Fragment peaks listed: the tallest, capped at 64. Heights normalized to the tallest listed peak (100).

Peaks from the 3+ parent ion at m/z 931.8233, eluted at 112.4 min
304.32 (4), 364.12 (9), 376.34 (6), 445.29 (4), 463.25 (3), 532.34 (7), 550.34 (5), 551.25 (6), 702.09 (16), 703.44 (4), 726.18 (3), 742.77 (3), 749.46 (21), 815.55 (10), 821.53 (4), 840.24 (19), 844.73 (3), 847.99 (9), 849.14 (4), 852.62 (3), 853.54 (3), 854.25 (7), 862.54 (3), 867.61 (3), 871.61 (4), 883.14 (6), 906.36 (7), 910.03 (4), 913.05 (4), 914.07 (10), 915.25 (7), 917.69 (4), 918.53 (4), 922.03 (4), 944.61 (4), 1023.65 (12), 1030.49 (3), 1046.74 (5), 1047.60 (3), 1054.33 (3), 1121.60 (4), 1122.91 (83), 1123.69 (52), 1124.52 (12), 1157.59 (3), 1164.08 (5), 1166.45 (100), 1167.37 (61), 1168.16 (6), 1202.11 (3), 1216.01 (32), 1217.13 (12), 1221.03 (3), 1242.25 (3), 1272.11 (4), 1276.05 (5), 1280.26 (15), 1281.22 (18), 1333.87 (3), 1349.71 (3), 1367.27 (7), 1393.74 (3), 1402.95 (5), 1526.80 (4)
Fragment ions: none made
Possible sequences: unassigned
Measured neutral mass: 2792.448 Da

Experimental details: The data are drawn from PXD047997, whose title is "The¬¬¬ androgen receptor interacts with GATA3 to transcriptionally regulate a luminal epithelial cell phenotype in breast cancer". The sample was obtained from Homo sapiens. Proteins were subjected to digestion with trypsin. Mass spectrometer LTQ Orbitrap Velos, fragmentation CID. The fragment scans are low resolution (about ±0.5 m/z).